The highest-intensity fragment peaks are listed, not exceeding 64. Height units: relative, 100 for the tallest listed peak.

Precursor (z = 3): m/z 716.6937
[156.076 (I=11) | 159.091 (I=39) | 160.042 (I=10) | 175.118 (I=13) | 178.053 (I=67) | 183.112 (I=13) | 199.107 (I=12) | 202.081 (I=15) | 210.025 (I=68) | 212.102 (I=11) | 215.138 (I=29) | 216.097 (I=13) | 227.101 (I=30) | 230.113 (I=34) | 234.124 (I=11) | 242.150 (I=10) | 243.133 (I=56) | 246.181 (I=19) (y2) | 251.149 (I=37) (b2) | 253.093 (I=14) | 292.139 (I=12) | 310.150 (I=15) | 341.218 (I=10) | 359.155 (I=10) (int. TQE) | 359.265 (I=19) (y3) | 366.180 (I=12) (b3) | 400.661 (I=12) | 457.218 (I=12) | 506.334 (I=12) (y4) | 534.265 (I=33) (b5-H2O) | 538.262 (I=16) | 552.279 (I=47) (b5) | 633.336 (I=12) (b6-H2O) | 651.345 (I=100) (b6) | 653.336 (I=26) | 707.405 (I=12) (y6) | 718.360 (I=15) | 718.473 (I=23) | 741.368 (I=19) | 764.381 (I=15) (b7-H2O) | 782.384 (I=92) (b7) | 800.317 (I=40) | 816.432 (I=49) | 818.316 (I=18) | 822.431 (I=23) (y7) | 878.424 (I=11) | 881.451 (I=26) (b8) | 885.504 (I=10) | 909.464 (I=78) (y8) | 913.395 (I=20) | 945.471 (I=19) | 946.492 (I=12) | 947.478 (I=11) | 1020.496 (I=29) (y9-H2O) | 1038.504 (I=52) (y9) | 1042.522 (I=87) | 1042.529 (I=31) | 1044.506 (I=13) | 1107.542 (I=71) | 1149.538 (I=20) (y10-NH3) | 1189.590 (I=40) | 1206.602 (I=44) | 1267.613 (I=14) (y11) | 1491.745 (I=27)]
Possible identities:
* LHDSVVMVTQESDNSFLVK (confidence 99%)
Elemental formula: C93H150N24O32S
Calculated mass: 2147.0569 Da
Error: +1.1 ppm
Matched intensity: 37%
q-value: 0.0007
Precursor neutral mass: 2147.059 Da
Residues whose order the peaks leave open: L1-H2, S4-V5, T9-Q10, N14-S15, V18-K19

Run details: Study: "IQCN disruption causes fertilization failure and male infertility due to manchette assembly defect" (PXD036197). Sample organism: Mus musculus. Proteins were cut into peptides with trypsin. Which instrument? Q Exactive HF. Where isotope peaks gave a fragment's charge, it was converted to its singly charged m/z.